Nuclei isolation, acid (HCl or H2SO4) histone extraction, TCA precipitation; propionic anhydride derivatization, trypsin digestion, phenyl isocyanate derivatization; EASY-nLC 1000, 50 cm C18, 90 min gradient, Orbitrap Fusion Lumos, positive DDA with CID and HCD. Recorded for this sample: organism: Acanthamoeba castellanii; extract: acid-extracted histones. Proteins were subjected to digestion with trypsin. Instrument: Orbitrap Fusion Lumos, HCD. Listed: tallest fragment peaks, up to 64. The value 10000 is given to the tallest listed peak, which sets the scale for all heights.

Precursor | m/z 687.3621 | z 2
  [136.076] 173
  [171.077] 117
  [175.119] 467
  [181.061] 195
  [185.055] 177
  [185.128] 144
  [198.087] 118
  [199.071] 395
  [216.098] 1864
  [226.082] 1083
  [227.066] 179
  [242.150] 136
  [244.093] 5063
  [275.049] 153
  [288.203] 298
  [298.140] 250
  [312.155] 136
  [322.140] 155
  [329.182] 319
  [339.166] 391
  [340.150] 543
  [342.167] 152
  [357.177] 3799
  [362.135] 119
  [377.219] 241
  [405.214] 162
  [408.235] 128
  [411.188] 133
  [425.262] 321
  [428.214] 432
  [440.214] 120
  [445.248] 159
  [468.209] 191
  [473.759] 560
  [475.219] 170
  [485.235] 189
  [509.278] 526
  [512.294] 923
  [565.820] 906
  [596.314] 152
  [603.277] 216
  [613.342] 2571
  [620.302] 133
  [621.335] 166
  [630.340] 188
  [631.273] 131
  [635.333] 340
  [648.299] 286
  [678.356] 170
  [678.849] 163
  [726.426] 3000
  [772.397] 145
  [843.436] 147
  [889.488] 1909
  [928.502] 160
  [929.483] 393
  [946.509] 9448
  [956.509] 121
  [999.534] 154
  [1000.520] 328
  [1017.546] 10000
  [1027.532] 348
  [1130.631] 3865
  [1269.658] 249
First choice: NELAGYITSHLR [99%]
Modified residues: none | Monoisotopic mass: 1372.7099 Da | Intensity explained: 93% | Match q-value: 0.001 | Protein match: 30S ribosomal protein S17e (rps17e, A0A060HI72) | Order not fixed by the main ion series: none
What each peak is: 175.119 -> y(1) | 288.203 -> y(2) | 425.262 -> y(3) | 512.294 -> y(4) | 613.342 -> y(5) | 726.426 -> y(6) | 889.488 -> y(7) | 445.248 -> y(7)^2 | 946.509 -> y(8) | 473.759 -> y(8)^2 | 1017.546 -> y(9) | 509.278 -> y(9)^2 | 1130.631 -> y(10) | 565.820 -> y(10)^2 | 630.340 -> y(11)^2 | 244.093 -> b(2) | 357.177 -> b(3) | 428.214 -> b(4) | 485.235 -> b(5) | 648.299 -> b(6) | 408.235 -> y(3)-NH3 | 596.314 -> y(5)-NH3 | 928.502 -> y(8)-H2O | 929.483 -> y(8)-NH3 | 999.534 -> y(9)-H2O | 1000.520 -> y(9)-NH3 | 621.335 -> y(11)-H2O^2 | 226.082 -> b(2)-H2O | 227.066 -> b(2)-NH3 | 339.166 -> b(3)-H2O | 340.150 -> b(3)-NH3 | 411.188 -> b(4)-NH3 | 468.209 -> b(5)-NH3 | 631.273 -> b(6)-NH3 | 216.098 -> a(2) | 329.182 -> a(3) | 620.302 -> a(6) | 678.356 -> p-H2O^2 | 678.849 -> p-NH3^2 | 185.128 -> internal LA | 242.150 -> internal LAG | 405.214 -> internal LAGY | 136.076 -> imm Y